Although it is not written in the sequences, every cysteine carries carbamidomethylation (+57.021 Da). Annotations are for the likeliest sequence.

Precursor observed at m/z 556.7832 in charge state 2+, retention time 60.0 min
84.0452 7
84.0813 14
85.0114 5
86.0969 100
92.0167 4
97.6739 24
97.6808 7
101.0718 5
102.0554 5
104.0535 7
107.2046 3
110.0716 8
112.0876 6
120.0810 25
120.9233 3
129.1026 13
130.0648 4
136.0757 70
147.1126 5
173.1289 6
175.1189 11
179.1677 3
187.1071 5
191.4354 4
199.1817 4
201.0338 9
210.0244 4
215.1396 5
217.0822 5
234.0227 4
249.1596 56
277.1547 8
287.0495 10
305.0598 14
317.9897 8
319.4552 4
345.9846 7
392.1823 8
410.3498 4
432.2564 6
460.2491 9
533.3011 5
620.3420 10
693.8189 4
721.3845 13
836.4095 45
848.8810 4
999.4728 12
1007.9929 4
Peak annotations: 86.0969 (imm L/I), 136.0757 (imm Y), 249.1596 (a_2), 836.4095 (y_8), 721.3845 (y_7), 999.4728 (y_9), 175.1189 (y_1), 620.3420 (y_6), 277.1547 (b_2), 392.1823 (b_3), 432.2564 (y_4), 112.0876 (imm R-NH3), 217.0822 (internal DT), 533.3011 (y_5)
Candidate peptides: {"LYDTSTGLSR": "high"}
Monoisotopic mass: 1111.5510 Da
Species: Leishmania tarentolae

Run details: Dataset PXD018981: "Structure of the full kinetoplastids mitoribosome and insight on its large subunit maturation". Organisms in this study: Leishmania tarentolae and Trypanosoma cruzi cruzi. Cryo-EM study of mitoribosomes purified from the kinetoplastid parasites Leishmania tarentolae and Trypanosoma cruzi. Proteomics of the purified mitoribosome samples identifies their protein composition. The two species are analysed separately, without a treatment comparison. Cleavage enzyme: trypsin. Run on Q Exactive, fragmented with HCD.